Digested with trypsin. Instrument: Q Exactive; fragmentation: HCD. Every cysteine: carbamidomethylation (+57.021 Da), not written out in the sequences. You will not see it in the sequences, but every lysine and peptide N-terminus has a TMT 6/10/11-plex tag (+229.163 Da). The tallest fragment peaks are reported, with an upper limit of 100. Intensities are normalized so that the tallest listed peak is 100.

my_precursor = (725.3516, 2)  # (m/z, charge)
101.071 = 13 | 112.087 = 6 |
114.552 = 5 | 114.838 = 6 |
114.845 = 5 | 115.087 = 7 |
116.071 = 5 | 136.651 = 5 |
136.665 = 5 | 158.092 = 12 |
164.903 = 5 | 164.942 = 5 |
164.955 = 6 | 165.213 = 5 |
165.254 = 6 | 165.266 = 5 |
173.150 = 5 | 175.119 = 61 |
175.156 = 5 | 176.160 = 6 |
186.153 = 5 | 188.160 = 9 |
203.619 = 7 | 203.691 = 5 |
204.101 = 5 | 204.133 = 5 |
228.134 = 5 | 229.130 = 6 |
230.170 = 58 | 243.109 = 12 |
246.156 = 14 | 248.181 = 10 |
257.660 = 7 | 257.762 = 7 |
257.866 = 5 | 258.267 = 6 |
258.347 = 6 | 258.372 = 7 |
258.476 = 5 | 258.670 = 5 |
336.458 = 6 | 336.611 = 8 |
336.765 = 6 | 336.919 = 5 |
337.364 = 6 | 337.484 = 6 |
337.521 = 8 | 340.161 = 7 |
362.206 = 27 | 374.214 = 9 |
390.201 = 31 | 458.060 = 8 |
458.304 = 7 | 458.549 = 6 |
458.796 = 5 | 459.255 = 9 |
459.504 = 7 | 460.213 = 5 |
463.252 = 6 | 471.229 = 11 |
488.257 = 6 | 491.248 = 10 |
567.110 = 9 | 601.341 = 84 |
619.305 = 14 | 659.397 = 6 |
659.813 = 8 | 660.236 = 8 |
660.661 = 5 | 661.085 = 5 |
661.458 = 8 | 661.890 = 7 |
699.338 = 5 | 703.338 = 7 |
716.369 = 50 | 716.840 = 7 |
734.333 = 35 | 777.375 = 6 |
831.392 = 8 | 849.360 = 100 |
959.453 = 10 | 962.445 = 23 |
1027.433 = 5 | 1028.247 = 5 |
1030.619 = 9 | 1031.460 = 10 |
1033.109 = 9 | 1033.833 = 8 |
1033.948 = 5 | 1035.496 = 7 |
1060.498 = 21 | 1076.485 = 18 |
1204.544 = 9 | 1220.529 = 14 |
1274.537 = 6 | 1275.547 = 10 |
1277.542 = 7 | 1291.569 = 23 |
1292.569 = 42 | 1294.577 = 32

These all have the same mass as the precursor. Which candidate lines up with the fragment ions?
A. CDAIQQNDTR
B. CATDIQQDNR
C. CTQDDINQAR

Result: C, CTQDDINQAR.

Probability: 99%
Identified fragments: [(175.119, "y1"), (246.156, "y2"), (374.214, "y3"), (488.257, "y4"), (601.341, "y5"), (716.369, "y6"), (831.392, "y7"), (959.453, "y8"), (1060.498, "y9"), (390.201, "b1"), (491.248, "b2"), (619.305, "b3"), (734.333, "b4"), (849.360, "b5"), (962.445, "b6"), (1076.485, "b7"), (1204.544, "b8"), (158.092, "y1-NH3"), (229.130, "y2-NH3"), (471.229, "y4-NH3"), (699.338, "y6-NH3"), (362.206, "a1"), (463.252, "a2"), (716.840, "prec-NH3^2+"), (228.134, "internal IN"), (243.109, "internal NQ"), (101.071, "immonium Q"), (112.087, "immonium R-NH3"), (230.170, "whole tag")]